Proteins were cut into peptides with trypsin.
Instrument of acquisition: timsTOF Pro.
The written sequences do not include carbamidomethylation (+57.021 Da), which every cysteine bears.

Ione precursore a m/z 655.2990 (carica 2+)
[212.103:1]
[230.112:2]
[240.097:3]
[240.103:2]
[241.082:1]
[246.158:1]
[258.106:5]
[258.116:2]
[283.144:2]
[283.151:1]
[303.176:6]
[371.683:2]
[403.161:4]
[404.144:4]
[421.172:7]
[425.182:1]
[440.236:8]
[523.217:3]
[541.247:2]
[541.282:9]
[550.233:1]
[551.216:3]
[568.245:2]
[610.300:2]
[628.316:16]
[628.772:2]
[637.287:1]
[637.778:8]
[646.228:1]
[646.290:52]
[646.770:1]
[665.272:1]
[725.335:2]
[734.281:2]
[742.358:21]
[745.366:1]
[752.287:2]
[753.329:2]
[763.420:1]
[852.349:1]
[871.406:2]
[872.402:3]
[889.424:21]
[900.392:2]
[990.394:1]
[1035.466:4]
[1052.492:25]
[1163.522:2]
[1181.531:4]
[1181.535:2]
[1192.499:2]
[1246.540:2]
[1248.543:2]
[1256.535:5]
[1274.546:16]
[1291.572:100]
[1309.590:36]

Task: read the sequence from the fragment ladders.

Precursor neutral mass is 1308.583 Da (m/z 655.2990, charge state 2+).

y ladder, starting at 19.018 for water plus a proton, read from the C-terminus:
y2 246.158: +227.140 = tentatively A + R, or L/I + N, or Q + V, order unknown
y3 303.176: +57.018 = G
y4 440.236: +137.060 = H
y5 541.282: +101.046 = T
y6 628.316: +87.034 = S
y7 742.358: +114.042 = N
y8 889.424: +147.066 = F
y9 1052.492: +163.068 = Y
y10 1181.535: +129.043 = E
What is left from the last y ion to MH+: 128.06 = Q

b series, N-terminal residue first, counted from a proton (1.007):
b2 258.106: +257.099 = tentatively A + W, or C(+57.02) + P, or E + Q, order unknown
b3 421.172: +163.066 = Y
b4 568.245: +147.073 = F

That gives QEYFNSTHG[227.140]; these steps do not settle the rest.

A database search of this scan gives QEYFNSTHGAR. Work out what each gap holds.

The gap of 227.140 is AR, calculated 227.138.
Peptide mass: 1308.585 Da (calculated).

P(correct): 99%
Fragment matches: 230.112 a2, 240.097 b2-H2O, 241.082 b2-NH3, 246.158 y2, 258.106 b2, 303.176 y3, 371.683 y7^2+, 403.161 b3-H2O, 404.144 b3-NH3, 421.172 b3, 425.182 internal YFN, 440.236 y4, 541.282 y5, 550.233 b4-H2O, 551.216 b4-NH3, 568.245 b4, 610.300 y6-H2O, 628.316 y6, 646.290 precursor-H2O^2+, 725.335 y7-NH3, 742.358 y7, 752.287 b6-NH3, 852.349 b7-H2O, 871.406 y8-H2O, 872.402 y8-NH3, 889.424 y8, 990.394 b8-NH3, 1035.466 y9-NH3, 1052.492 y9, 1163.522 y10-H2O, 1181.535 y10, 1309.590 precursor